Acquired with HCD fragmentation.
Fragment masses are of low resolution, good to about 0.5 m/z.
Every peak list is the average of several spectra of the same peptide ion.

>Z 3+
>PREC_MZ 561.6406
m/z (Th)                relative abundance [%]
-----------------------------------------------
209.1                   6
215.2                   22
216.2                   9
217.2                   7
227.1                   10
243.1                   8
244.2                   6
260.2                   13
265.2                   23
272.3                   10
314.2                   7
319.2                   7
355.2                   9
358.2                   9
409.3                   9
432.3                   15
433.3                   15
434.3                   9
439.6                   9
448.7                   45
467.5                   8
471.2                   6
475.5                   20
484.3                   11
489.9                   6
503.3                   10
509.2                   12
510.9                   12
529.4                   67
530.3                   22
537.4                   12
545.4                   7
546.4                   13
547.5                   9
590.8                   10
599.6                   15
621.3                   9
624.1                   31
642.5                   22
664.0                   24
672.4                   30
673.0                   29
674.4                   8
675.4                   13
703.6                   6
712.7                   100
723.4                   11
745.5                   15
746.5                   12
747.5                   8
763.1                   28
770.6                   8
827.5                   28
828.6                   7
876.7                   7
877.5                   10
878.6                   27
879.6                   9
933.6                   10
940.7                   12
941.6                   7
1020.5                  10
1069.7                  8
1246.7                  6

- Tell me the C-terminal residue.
  Arginine (R).

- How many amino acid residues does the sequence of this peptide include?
  It contains 16 residues.

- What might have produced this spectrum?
  SATPEQELGKLPLGSR, almost certain, 99%

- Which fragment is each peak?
  319.2: y3; 432.3: y4; 529.4: y5; 265.2: y5^2; 642.5: y6; 770.6: y7; 827.5: y8; 940.7: y9; 471.2: y9^2; 1069.7: y10; 599.6: y11^2; 664.0: y12^2; 712.7: y13^2; 475.5: y13^3; 763.1: y14^2; 509.2: y14^3; 260.2: b3; 703.6: y13-18^2; 530.3: y5 M+1; 828.6: y8 M+1; 941.6: y9 M+1

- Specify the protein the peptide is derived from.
  Phosphoenolpyruvate carboxylase (ppc, P00864), residues 684 to 699.

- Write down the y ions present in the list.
  y3, y4, y5, y6, y7, y8, y9, y10, y11, y12, y13 and y14.